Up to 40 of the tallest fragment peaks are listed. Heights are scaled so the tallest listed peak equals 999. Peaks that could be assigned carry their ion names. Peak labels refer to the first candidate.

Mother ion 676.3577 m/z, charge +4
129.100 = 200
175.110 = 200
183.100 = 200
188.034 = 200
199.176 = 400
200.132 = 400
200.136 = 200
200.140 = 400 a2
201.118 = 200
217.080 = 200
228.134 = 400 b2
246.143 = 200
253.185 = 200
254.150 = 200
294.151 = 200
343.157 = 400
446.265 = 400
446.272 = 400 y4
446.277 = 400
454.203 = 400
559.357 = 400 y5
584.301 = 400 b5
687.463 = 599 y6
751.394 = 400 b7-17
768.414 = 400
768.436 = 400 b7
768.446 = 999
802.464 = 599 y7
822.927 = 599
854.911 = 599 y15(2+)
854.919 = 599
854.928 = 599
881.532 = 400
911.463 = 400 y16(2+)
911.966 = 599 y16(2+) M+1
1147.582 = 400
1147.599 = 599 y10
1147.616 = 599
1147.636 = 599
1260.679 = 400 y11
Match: NLQDIIAILGM(+15.99)DELSEEDKLTVAR
Estimated probability: 90%
Chemical formula: C115H196N30O42S
Monoisotopic mass: 2701.3844 Da
Cleavages seen: 11 of 23
Measured neutral mass: 2701.402 Da

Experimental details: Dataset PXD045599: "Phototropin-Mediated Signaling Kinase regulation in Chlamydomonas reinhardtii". Species of origin: Chlamydomonas reinhardtii. Digestion of the proteins employed trypsin. Instrument: TripleTOF 5600.